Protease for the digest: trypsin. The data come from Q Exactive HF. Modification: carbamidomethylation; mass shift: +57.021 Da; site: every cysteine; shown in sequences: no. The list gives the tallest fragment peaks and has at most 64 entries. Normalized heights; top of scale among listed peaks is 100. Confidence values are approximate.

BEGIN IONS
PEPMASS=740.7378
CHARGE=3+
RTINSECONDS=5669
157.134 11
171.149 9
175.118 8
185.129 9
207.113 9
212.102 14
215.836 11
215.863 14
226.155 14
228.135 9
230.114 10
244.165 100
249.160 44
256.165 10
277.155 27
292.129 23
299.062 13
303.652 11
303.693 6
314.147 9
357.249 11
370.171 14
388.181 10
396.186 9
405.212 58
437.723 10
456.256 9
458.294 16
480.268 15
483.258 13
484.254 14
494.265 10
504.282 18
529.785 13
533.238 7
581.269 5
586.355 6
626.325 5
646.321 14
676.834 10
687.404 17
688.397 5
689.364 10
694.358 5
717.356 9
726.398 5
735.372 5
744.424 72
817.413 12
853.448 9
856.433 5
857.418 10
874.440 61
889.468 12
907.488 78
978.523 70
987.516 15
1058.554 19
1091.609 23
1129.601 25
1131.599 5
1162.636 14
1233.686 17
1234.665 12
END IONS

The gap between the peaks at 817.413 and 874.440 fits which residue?
Gap: 57.027 | Match: glycine (G) | Residue mass: 57.021

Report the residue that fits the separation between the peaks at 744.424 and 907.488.
Observed 163.064, residue mass 163.063, matched to tyrosine (Y).

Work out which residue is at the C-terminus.
K (lysine).

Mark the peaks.
244.165 = y2 +PK | 357.249 = y3 +L | 458.294 = y4 +T | 586.355 = y5 +Q | 687.404 = y6 +T | 744.424 = y7 +G | 907.488 = y8 +Y | 978.523 = y9 +A | 1091.609 = y10 +L | 1162.636 = y11 +A | 1233.686 = y12 +A | 277.155 = b2 +IY | 405.212 = b3 +Q | 504.282 = b4 +V | 689.364 = b7 +GGA | 817.413 = b8 +Q | 874.440 = b9 +G | 987.516 = b10 +I | 1058.554 = b11 +A | 1129.601 = b12 +A | 226.155 = y2-H2O | 856.433 = b9-H2O | 857.418 = b9-NH3 | 249.160 = a2 | 157.134 = int(IA-CO) | 185.129 = int(IA) | 212.102 = int(TQ-H2O) | 228.135 = int(QV) | 230.114 = int(TQ) | 256.165 = int(IAA) | 292.129 = int(YQ) | 314.147 = int(GGAQ) | 388.181 = int(GTQT)

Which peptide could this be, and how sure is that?
IYQVGGAQGIAALAYGTQTLPK
Est. probability: 99%

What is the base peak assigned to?
m/z 244.165 corresponds to y2, i.e. the last 2 residues (PK), charge 1+.

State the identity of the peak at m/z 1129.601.
At m/z 1129.601: b12, corresponding to the first 12 residues (IYQVGGAQGIAA), charge 1+.

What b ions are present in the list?
b2, b3, b4, b7, b8, b9, b10, b11 and b12.

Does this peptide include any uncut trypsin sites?
None present.